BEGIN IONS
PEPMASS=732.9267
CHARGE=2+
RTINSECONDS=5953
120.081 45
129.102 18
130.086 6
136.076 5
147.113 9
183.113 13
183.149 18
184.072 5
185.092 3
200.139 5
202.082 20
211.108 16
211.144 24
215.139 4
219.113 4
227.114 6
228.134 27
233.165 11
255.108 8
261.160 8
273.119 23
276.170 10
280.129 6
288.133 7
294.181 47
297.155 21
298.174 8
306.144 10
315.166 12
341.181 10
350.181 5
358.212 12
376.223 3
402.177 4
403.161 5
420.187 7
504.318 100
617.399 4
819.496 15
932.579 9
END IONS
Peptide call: INSAFITTIPIFK
Confidence in the match: 99%
Competing matches: none
Modifications: none | Calculated mass: 1463.8388 Da | Precursor error: +0.0 ppm | Bonds covered: 8 of 12 | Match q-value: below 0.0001 | Species: Priestia megaterium | Measured neutral mass: 1463.839 Da
Ion assignments:
mz,ion
120.08,F immonium
129.10,y1-H2O
130.09,y1-NH3
147.11,y1
183.15,internal IP-CO
184.07,internal NS-H2O
200.14,a2
202.08,internal NS
211.11,b2-NH3
211.14,internal IP
215.14,internal IT
219.11,internal AF
228.13,b2
233.17,internal FI-CO
255.11,internal NSA-H2O
261.16,internal FI
273.12,internal NSA
276.17,y2-H2O
288.13,internal SAF-H2O
294.18,y2
297.16,b3-H2O
306.14,internal SAF
315.17,b3
358.21,internal PIF
420.19,internal NSAF
504.32,y4
617.40,y5
819.50,y7
932.58,y8

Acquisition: The specimen is from Priestia megaterium NBRC 15308 = ATCC 14581. Sample conditions: strain: NBRC 15308 (ATCC 14581). Digestion enzyme: trypsin. Mass spectrometer used: Q Exactive.